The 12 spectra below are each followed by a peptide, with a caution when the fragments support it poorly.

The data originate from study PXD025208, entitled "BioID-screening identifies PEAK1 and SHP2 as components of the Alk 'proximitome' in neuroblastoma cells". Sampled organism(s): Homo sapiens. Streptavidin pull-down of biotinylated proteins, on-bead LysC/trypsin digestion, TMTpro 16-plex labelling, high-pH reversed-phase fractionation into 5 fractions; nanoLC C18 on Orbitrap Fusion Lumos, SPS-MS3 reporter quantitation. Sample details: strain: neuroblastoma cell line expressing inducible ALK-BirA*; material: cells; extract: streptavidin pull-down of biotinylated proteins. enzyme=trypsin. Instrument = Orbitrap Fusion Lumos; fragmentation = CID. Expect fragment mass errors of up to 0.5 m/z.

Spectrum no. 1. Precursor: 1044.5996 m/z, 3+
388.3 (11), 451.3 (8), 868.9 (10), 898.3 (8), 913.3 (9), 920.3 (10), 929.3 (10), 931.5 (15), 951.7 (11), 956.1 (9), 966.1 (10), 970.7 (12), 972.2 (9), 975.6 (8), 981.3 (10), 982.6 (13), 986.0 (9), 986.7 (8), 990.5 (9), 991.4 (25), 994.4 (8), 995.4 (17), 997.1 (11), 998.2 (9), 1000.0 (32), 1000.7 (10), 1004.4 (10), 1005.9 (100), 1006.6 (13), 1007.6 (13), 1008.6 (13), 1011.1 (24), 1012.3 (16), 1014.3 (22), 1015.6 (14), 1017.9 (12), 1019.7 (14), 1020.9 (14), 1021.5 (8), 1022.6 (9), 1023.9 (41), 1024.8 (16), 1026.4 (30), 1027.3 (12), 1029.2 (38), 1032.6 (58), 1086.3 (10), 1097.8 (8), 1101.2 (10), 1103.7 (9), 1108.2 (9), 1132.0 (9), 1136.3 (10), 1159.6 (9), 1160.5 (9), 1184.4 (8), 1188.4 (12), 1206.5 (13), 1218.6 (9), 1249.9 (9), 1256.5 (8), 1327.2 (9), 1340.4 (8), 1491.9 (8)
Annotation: none
Likeliest peptide: unknown

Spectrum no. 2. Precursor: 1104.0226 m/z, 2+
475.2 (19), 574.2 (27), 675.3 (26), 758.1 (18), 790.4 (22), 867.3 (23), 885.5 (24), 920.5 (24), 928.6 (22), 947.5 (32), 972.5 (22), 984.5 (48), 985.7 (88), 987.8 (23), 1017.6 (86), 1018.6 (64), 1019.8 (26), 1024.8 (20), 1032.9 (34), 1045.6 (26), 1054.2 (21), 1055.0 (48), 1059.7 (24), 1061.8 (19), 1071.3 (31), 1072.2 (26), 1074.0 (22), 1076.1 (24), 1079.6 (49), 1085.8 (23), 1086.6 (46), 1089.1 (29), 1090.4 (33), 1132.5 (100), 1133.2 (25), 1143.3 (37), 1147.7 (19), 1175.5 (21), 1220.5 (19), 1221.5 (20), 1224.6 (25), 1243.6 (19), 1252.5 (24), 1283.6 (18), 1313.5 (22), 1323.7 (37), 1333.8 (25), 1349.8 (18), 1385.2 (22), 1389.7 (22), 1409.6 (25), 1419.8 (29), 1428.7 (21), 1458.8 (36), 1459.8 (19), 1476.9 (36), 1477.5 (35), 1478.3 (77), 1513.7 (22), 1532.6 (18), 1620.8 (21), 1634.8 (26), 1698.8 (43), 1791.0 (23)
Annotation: none
Likeliest peptide: unassigned

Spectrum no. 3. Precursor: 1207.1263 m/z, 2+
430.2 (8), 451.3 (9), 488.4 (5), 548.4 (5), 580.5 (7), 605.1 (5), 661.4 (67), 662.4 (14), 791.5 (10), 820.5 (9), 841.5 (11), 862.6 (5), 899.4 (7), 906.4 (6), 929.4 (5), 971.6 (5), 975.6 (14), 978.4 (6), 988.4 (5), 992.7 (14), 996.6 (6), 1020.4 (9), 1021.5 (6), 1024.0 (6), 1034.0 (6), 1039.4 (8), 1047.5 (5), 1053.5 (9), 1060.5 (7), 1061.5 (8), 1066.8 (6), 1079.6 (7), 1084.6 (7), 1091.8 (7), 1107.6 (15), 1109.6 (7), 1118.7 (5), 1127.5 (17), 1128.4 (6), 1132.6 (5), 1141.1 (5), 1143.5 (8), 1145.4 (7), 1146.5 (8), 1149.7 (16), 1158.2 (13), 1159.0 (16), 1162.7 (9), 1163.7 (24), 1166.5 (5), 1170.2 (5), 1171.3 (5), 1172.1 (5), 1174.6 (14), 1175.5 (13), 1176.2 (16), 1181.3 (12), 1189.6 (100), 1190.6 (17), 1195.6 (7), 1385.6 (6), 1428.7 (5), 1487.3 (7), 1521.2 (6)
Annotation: none
Likeliest peptide: not identified

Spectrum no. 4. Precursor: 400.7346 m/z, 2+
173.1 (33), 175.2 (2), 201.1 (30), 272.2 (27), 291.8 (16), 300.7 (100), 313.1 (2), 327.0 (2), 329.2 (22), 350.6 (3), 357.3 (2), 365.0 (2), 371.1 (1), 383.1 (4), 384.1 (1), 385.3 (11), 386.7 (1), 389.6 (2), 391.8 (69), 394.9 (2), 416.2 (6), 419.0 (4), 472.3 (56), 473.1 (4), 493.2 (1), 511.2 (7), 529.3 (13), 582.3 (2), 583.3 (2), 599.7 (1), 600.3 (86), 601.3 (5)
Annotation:
y3: 416.2
y4: 529.3
y5: 600.3
y5++: 300.7
b2: 201.1
b3: 272.2
b4: 385.3
y4-H2O: 511.2
y5-H2O: 582.3
a2: 173.1
a4: 357.3
p-H2O++: 391.8
y5 13C: 601.3
Likeliest peptide: (ac)-GTALLQR - 50%

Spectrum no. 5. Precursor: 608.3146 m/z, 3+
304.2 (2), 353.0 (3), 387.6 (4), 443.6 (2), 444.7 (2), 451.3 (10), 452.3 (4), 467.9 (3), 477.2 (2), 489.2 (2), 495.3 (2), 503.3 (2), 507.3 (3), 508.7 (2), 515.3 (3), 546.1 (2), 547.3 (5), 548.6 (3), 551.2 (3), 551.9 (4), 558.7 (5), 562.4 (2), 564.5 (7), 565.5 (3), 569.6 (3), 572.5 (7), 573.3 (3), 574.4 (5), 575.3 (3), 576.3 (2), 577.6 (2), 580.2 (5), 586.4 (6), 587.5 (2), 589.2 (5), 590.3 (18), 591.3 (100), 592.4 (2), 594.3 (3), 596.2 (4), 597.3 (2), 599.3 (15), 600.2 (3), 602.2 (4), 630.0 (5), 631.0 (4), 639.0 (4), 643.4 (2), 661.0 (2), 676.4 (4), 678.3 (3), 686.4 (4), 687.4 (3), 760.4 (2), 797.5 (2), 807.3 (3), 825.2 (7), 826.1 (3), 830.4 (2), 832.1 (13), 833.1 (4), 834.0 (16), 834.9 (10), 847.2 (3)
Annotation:
y2: 304.2
y4: 589.2
b2: 547.3
b3: 676.4
b4: 807.3
Likeliest peptide: (tmtpro)-IEEMLENAERER - 90%
Theoretical neutral mass: 1821.9216 Da; From protein: Double-strand break repair protein MRE11 (MRE11, P49959); Location: 340-351; Residues whose order the peaks leave open: I1-E2, L5-A8, E9-R10, E11-R12

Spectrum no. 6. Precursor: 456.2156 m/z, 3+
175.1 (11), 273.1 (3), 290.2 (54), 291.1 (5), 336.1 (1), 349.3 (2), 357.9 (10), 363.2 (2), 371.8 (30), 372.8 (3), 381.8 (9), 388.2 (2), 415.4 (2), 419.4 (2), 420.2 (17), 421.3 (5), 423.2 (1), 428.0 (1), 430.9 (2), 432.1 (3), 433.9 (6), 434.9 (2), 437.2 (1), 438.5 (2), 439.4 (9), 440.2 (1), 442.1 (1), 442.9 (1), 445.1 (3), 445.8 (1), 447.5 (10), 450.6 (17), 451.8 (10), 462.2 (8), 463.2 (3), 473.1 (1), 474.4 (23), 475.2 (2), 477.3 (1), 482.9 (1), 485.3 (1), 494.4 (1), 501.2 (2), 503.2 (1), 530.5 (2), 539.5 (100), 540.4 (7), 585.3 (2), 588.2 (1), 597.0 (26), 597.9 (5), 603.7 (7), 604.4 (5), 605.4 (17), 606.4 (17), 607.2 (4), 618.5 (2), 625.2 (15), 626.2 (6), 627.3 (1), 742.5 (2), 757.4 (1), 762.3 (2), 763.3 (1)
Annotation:
y1: 175.1
y2: 290.2
y4: 462.2
y5: 625.2
y6: 762.3
y6++: 381.8
y8++: 474.4
b1: 420.2
b3: 605.4
b4: 742.5
b4++: 371.8
b7++: 539.5
b8++: 597.0
y2-NH3: 273.1
p-H2O+++: 450.6
b1 13C: 421.3
y4 13C: 463.2
y5 13C: 626.2
y6 13C: 763.3
Likeliest peptide: (tmtpro)-DGQHYGDDR - 95%
Theoretical neutral mass: 1365.6234 Da; From protein: Scaffold attachment factor B2 (SAFB2, Q14151); Location: 796-804; Residues whose order the peaks leave open: G2-Q3, G6-D7

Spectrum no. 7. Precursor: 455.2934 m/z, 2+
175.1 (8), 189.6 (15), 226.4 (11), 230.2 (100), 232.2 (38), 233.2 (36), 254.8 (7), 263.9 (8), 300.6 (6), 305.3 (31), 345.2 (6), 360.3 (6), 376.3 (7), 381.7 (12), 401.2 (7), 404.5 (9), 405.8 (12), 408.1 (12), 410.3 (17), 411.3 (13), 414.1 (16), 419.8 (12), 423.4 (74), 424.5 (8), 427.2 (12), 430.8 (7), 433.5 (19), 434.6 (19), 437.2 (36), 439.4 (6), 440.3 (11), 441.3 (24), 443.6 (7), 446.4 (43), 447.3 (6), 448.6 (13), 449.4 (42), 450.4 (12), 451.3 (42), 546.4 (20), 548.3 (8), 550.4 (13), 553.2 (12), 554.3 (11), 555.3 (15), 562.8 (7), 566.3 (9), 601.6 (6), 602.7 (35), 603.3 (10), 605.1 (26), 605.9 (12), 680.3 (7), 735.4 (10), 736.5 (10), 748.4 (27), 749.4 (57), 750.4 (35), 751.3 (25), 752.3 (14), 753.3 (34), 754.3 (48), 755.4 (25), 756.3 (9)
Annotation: none
Likeliest peptide: none found

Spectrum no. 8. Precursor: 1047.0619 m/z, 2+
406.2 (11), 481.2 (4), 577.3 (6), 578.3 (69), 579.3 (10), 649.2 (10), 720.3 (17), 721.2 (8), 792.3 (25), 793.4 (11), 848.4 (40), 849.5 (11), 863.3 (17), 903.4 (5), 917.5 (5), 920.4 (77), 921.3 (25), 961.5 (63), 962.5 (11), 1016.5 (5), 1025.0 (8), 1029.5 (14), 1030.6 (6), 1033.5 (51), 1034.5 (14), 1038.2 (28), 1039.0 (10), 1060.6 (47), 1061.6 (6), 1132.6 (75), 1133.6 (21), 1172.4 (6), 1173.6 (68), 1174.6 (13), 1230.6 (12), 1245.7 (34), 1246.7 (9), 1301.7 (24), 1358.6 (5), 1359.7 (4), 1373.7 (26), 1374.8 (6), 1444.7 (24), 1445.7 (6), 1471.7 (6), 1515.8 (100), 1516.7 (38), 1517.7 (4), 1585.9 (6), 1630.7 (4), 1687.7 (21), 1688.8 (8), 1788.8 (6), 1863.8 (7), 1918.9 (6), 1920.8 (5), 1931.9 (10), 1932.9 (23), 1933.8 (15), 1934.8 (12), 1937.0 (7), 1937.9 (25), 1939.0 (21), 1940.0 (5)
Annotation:
y7: 792.3
y8: 863.3
y9: 920.4
y10: 1033.5
y11: 1132.6
y12: 1245.7
y13: 1373.7
y14: 1444.7
y15: 1515.8
y16: 1630.7
y17: 1687.7
b1: 406.2
b3: 578.3
b4: 649.2
b5: 720.3
b6: 848.4
b7: 961.5
b8: 1060.6
b9: 1173.6
b10: 1230.6
b11: 1301.7
b12: 1358.6
b13: 1471.7
b14: 1585.9
b17: 1918.9
y9-NH3: 903.4
y10-NH3: 1016.5
p-H2O++: 1038.2
b3 13C: 579.3
b5 13C: 721.2
y7 13C: 793.4
b6 13C: 849.5
y9 13C: 921.3
b7 13C: 962.5
y10 13C: 1034.5
b8 13C: 1061.6
y11 13C: 1133.6
b9 13C: 1174.6
y12 13C: 1246.7
b12 13C: 1359.7
y13 13C: 1374.8
y14 13C: 1445.7
y15 13C: 1516.7
y17 13C: 1688.8
Likeliest peptide: (tmtpro)-TGDAAQIVIGAGINMAMR - 99%
Theoretical neutral mass: 2092.1094 Da; From protein: Bifunctional ligase/repressor BirA (birA, P06709); Location: 195-212; Residues whose order the peaks leave open: M15-M17

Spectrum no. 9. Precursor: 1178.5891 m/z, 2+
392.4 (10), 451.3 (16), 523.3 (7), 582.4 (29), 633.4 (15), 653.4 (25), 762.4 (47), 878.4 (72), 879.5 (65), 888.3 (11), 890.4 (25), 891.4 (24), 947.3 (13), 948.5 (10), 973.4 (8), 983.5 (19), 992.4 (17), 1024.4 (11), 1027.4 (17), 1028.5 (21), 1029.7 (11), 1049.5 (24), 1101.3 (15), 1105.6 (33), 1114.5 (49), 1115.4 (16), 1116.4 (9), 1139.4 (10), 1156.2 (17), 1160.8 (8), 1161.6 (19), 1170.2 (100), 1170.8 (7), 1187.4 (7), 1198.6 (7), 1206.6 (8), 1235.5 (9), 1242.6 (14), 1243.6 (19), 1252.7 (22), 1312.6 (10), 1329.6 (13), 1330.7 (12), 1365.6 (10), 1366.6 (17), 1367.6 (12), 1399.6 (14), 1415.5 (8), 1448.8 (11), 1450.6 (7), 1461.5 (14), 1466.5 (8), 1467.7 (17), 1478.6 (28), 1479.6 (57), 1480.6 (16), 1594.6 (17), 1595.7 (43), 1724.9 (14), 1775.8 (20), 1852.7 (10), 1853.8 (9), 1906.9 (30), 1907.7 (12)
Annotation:
y1: 451.3
y2: 582.4
y3: 653.4
y5: 878.4
y6: 1027.4
y7: 1114.5
y10: 1365.6
b3: 633.4
b4: 762.4
b6: 890.4
b9: 1105.6
b10: 1242.6
b11: 1329.6
b12: 1478.6
b7-H2O: 973.4
b11-NH3: 1312.6
a12: 1450.6
y7 13C: 1115.4
b11 13C: 1330.7
Likeliest peptide: (tmtpro)-SLQEGATGGHSC(mmts)PQAMK(tmtpro) - 99%
Theoretical neutral mass: 2355.1631 Da; From protein: ALK tyrosine kinase receptor (ALK, Q9UM73); Location: 895-911; Residues whose order the peaks leave open: S1-Q3, G5-A6, P13-Q14

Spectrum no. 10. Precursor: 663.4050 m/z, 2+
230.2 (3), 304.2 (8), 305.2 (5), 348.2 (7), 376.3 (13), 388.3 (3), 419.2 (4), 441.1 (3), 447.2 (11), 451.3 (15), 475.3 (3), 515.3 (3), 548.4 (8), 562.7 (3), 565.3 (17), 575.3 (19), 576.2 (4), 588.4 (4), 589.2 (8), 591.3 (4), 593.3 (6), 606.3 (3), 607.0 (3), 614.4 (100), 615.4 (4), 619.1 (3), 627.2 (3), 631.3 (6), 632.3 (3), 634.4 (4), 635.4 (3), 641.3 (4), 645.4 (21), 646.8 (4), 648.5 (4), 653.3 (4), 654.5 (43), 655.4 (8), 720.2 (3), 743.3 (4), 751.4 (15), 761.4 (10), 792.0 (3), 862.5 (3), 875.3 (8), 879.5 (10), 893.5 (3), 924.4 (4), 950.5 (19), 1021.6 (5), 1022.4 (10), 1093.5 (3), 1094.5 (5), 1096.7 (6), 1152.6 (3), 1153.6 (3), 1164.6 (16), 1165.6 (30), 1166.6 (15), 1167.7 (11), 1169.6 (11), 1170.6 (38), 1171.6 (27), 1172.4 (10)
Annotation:
y1: 451.3
y2: 565.3
y4: 751.4
y5: 879.5
y6: 950.5
b1: 376.3
b2: 447.2
b3: 575.3
b5: 761.4
b6: 875.3
y2-NH3: 548.4
y5-NH3: 862.5
b4-NH3: 645.4
b5-H2O: 743.3
a1: 348.2
a2: 419.2
a4: 634.4
p-H2O++: 654.5
b3 13C: 576.2
Likeliest peptide: (tmtpro)-AAQSVNK(tmtpro) - 75%

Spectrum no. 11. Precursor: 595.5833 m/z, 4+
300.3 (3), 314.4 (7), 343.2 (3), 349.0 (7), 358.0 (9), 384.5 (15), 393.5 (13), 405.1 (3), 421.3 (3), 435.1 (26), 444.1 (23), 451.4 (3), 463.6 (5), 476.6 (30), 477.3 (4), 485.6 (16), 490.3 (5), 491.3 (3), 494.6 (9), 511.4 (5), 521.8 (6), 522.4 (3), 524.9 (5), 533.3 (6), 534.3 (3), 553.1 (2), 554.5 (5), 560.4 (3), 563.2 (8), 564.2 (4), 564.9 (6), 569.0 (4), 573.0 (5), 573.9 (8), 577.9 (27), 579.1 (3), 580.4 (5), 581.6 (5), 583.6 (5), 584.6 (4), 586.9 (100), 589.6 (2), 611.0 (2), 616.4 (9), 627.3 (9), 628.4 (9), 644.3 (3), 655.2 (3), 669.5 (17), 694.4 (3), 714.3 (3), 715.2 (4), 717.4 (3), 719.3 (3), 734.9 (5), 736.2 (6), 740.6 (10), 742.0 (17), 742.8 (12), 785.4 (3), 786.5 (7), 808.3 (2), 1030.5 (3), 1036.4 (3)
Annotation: none
Likeliest peptide: no reliable match

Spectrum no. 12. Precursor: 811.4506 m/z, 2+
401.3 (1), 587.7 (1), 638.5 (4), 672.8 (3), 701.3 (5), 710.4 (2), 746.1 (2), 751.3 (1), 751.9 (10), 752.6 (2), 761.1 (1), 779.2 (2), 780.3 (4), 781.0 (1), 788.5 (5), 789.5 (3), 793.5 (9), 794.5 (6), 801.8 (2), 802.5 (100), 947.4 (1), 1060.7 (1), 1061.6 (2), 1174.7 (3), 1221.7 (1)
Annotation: none
Likeliest peptide: no confident match